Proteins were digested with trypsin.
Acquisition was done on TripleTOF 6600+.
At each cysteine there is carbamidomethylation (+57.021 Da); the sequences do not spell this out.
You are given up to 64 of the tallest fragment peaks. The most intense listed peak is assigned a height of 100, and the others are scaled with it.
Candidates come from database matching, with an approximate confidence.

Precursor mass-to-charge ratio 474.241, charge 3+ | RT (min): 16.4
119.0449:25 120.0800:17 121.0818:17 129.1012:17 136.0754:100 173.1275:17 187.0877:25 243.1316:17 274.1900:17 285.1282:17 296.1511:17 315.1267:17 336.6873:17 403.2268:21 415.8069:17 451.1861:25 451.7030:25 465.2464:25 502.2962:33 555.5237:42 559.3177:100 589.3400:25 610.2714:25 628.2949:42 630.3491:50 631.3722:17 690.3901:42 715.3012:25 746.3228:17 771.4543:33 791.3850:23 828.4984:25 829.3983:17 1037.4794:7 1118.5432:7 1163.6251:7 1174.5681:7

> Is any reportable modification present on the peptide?
No modification to report.

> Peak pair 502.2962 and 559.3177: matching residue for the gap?
The interval measures 57.0215 and matches glycine (G), residue mass 57.0215.

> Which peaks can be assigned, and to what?
274.1900 → y2+
403.2268 → y3+
502.2962 → y4+
559.3177 → y5+
630.3491 → y6+
243.1316 → b2+
628.2949 → b6+
610.2714 → b6-H2O+
315.1267 → EQG internal
136.0754 → imm Y

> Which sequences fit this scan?
ELAEQGYAGVEVR (firm, 99%)

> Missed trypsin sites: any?
None.

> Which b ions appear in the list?
b2 and b6.